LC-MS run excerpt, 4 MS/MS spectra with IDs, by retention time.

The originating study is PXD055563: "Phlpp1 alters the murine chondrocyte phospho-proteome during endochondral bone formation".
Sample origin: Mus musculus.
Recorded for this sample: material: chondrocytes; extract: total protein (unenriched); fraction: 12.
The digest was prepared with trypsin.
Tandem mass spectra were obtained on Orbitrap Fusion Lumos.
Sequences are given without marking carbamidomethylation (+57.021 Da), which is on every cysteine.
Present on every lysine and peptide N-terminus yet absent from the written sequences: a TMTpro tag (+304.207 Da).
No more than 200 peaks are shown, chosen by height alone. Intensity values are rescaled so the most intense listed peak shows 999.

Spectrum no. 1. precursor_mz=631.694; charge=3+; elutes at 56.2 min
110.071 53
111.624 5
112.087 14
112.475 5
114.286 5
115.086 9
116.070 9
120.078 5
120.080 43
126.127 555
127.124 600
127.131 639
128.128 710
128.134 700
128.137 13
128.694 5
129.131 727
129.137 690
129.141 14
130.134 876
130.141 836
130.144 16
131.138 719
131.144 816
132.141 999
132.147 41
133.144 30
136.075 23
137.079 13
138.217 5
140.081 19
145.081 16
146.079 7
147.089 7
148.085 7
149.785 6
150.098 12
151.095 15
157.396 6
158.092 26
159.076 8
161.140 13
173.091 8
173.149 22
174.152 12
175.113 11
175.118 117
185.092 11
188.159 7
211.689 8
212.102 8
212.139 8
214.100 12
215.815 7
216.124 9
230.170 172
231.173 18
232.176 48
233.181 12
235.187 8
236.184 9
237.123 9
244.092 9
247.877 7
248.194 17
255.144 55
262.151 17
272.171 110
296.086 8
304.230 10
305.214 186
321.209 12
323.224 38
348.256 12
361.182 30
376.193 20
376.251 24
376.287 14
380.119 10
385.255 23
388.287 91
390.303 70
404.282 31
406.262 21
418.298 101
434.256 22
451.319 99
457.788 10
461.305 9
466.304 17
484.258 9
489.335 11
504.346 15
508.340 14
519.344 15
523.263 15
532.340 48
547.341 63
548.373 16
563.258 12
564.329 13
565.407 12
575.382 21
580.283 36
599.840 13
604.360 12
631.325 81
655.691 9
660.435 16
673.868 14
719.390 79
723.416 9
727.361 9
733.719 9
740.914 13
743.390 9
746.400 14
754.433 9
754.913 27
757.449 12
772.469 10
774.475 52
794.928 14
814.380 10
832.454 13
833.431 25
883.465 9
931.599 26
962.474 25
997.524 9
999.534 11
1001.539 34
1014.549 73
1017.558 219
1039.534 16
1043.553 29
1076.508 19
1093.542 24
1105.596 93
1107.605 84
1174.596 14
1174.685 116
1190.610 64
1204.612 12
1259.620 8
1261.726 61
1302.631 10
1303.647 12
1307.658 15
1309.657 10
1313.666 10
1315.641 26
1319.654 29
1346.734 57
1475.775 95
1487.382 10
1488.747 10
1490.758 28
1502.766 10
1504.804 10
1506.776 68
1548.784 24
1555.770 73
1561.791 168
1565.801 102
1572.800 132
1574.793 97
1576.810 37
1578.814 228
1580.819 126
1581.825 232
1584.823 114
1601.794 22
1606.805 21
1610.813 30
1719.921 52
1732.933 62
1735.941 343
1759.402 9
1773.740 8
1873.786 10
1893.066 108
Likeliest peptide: IEGDNENKLPR
ID confidence: 0.99
Fragment annotation: 112.09 imm. R-NH3, 126.13 tag reporter, 127.12 tag reporter, 127.13 tag reporter, 128.13 tag reporter, 128.13 tag reporter, 128.14 tag reporter, 129.13 tag reporter, 129.14 tag reporter, 129.14 tag reporter, 130.13 tag reporter, 130.14 tag reporter, 130.14 tag reporter, 131.14 tag reporter, 131.14 tag reporter, 132.14 tag reporter, 132.15 tag reporter, 133.14 tag reporter, 158.09 y1-NH3, 175.12 y1, 255.14 y2-NH3, 272.17 y2, 305.21 cleaved tag, 385.26 y3, 390.30 a1, 418.30 b1, 457.79 y5-NH3++, 466.30 y5++, 519.34 a2, 547.34 b2, 604.36 b3, 660.44 int NKL, 673.87 y9++, 719.39 b4, 746.40 b8-NH3++, 754.91 b8++, 833.43 b5, 931.60 y5, 962.47 b6, 1076.51 b7, 1174.69 y7, 1346.73 y9, 1475.78 y10, 1893.07 prec

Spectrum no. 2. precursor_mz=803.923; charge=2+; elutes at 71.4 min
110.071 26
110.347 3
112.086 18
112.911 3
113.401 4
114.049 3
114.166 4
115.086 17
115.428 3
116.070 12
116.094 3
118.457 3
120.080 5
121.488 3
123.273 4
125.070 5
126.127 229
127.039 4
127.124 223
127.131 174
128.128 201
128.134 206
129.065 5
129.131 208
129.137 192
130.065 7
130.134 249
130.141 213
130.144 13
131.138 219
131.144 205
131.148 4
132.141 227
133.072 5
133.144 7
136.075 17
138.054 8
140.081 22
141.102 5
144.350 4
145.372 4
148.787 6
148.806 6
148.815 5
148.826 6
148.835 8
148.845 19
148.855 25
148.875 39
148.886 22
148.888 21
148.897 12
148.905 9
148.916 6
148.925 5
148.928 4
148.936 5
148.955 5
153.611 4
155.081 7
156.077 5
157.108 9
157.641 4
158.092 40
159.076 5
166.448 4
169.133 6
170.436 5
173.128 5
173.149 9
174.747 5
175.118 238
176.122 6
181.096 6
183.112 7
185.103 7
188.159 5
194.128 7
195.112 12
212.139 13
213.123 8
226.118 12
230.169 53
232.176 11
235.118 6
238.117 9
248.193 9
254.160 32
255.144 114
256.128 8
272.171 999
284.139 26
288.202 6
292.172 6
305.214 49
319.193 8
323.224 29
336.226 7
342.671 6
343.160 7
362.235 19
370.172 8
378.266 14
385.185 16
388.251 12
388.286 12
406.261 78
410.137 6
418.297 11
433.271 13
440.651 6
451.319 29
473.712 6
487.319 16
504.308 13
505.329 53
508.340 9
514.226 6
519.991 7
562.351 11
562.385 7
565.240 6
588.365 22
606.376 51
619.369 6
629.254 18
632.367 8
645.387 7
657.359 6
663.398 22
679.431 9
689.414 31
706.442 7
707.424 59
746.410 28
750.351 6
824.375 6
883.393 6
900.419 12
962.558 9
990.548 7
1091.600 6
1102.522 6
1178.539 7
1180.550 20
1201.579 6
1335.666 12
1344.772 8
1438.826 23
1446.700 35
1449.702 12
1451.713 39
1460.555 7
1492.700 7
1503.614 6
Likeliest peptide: TVTTPWTEDPR
ID confidence: 0.99
Fragment annotation: 112.09 imm. R-NH3, 126.13 tag reporter, 127.12 tag reporter, 127.13 tag reporter, 128.13 tag reporter, 128.13 tag reporter, 129.13 tag reporter, 129.14 tag reporter, 130.13 tag reporter, 130.14 tag reporter, 130.14 tag reporter, 131.14 tag reporter, 131.14 tag reporter, 131.15 tag reporter, 132.14 tag reporter, 133.14 tag reporter, 157.11 y1-H2O, 158.09 y1-NH3, 175.12 y1, 176.12 y1 isotope, 254.16 y2-H2O, 255.14 y2-NH3, 272.17 y2, 284.14 int PW, 305.21 cleaved tag, 370.17 y3-NH3, 378.27 a1, 385.19 int TPW, 406.26 b1, 487.32 b2-H2O, 505.33 b2, 514.23 int PWTE, 588.37 b3-H2O, 606.38 b3, 629.25 int PWTED, 679.43 a4, 689.41 b4-H2O, 707.42 b4, 883.39 y7-NH3, 900.42 y7, 962.56 a6, 990.55 b6, 1091.60 b7, 1102.52 y9, 1201.58 y10, 1335.67 b9

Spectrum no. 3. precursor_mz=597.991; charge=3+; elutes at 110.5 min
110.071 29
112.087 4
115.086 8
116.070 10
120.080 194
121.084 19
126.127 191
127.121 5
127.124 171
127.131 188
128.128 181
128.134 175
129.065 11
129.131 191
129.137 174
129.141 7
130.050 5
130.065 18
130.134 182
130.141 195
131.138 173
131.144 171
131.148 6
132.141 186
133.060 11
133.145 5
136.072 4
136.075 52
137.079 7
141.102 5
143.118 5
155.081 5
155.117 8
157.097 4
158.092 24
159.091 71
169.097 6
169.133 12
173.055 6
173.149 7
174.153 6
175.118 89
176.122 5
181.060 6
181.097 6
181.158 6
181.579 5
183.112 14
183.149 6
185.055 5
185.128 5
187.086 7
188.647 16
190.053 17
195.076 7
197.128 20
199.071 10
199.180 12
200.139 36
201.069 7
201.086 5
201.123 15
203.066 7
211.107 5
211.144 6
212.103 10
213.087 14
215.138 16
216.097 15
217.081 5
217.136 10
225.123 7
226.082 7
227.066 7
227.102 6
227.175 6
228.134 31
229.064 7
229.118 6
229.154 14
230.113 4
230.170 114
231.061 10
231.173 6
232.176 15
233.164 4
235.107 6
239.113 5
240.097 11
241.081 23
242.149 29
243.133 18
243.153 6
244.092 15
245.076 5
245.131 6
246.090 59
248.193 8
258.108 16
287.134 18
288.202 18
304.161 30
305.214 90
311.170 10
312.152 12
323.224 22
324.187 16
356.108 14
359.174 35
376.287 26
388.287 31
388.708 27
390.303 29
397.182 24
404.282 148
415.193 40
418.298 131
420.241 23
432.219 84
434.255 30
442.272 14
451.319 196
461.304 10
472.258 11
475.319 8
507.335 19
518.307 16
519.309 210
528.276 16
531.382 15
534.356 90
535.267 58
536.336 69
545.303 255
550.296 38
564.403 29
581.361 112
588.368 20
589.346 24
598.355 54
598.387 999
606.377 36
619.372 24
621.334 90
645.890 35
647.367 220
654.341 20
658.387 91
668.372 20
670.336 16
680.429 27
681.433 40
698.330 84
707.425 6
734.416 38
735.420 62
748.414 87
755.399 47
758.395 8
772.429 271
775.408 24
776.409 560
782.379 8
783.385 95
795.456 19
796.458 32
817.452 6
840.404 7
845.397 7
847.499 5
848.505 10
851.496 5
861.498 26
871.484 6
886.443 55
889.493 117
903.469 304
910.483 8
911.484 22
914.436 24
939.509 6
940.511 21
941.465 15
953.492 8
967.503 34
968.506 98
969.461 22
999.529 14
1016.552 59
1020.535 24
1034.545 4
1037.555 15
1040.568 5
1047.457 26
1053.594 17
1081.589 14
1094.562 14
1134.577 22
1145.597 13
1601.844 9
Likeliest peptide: VDQEIMNIIQER
ID confidence: 0.99
Fragment annotation: 112.09 imm. R-NH3, 126.13 tag reporter, 127.12 tag reporter, 127.12 tag reporter, 127.13 tag reporter, 128.13 tag reporter, 128.13 tag reporter, 129.13 tag reporter, 129.14 tag reporter, 129.14 tag reporter, 130.13 tag reporter, 130.14 tag reporter, 131.14 tag reporter, 131.14 tag reporter, 131.15 tag reporter, 132.14 tag reporter, 133.15 tag reporter, 158.09 y1-NH3, 175.12 y1, 176.12 y1 isotope, 199.18 int II-CO, 200.14 int NI-CO, 215.14 int EI-CO, 216.10 int DQ-CO, 217.14 int IM-CO, 225.12 int EI-H2O, 227.18 int II, 228.13 int NI, 230.11 int QE-CO, 240.10 int QE-H2O, 242.15 int IQ, 243.13 int EI, 243.15 int IQ isotope, 244.09 int DQ, 245.13 int IM, 246.09 int MN, 258.11 int QE, 287.13 y2-NH3, 304.16 y2, 305.21 cleaved tag, 359.17 int IMN, 376.29 a1, 404.28 b1, 415.19 y3-NH3, 432.22 y3, 472.26 int IMNI, 519.31 b2, 528.28 y4-NH3, 545.30 y4, 619.37 a3, 647.37 b3, 658.39 y5, 748.41 a4, 755.40 y6-NH3, 758.40 b4-H2O, 772.43 y6, 776.41 b4, 861.50 a5, 871.48 b5-H2O, 886.44 y7-NH3, 889.49 b5, 903.47 y7, 999.53 y8-NH3, 1016.55 y8, 1020.54 b6, 1134.58 b7, 1145.60 y9

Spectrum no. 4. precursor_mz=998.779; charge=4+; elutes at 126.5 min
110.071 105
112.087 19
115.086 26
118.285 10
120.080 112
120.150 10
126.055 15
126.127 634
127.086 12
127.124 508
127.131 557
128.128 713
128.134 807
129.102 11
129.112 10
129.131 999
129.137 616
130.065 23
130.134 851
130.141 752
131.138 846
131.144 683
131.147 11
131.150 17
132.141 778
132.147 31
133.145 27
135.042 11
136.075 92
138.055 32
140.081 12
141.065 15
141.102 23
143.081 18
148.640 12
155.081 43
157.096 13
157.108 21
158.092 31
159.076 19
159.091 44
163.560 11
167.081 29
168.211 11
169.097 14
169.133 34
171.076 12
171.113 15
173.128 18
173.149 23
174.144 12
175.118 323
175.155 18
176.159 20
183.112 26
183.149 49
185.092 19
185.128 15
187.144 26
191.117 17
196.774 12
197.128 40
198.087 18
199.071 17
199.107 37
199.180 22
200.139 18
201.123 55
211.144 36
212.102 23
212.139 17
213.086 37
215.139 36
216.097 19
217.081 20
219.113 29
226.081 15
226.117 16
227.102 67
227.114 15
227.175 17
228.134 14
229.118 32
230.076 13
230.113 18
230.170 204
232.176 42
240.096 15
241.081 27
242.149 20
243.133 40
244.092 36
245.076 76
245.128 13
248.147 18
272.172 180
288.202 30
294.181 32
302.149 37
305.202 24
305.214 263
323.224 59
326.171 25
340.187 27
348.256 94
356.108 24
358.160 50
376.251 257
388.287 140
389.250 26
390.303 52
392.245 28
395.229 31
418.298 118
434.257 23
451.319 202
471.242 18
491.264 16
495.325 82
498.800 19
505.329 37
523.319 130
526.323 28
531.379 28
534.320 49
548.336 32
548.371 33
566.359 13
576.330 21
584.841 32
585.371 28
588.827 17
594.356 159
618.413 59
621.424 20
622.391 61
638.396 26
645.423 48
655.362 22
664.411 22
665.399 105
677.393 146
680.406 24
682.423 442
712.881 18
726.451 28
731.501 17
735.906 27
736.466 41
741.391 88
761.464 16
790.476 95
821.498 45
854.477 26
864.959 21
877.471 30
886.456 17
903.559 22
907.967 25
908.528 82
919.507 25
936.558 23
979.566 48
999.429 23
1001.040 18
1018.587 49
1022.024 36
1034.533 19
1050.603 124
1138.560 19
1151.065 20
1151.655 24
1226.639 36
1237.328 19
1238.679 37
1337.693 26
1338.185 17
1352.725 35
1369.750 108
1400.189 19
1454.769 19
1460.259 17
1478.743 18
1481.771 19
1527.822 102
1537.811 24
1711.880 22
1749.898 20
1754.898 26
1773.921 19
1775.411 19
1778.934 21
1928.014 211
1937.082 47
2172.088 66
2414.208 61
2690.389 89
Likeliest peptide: AFAM(+15.99)IIDKLEEDISSSM(+15.99)TNSTAASRPPVTLR
ID confidence: 0.90
Fragment annotation: 112.09 imm. R-NH3, 120.08 imm. F, 126.13 tag reporter, 127.12 tag reporter, 127.13 tag reporter, 128.13 tag reporter, 128.13 tag reporter, 129.11 imm. R, 129.13 tag reporter, 129.14 tag reporter, 130.13 tag reporter, 130.14 tag reporter, 131.14 tag reporter, 131.14 tag reporter, 131.15 tag reporter, 131.15 tag reporter, 132.14 tag reporter, 132.15 tag reporter, 133.15 tag reporter, 157.11 y1-H2O, 158.09 y1-NH3, 175.12 y1, 212.10 int AAS-H2O, 230.11 int AAS, 288.20 y2, 294.18 int PPV, 305.21 cleaved tag, 348.26 a1, 358.16 int EDI, 376.25 b1, 389.25 y3, 395.23 int PPVT, 495.33 a2, 498.80 y9++, 523.32 b2, 534.32 y10++, 566.36 a3, 576.33 y11-NH3++, 584.84 y11++, 585.37 y5, 594.36 b3, 664.41 y6-H2O, 665.40 y6-NH3, 677.39 b4-CH4SO, 682.42 y6, 735.91 y14++, 741.39 b4, 790.48 b5-CH4SO, 821.50 y7-NH3, 854.48 b5, 903.56 b6-CH4SO, 908.53 y8-NH3, 979.57 y9-NH3, 1001.04 b12++, 1018.59 b7-CH4SO, 1050.60 y10-NH3, 1151.66 y11-NH3, 1238.68 y12-NH3, 1352.73 y13-NH3, 1369.75 y13, 1928.01 y19-CH4SO, 1937.08 b12-CH4SO, 2172.09 y21-CH4SO, 2414.21 y23-CH4SO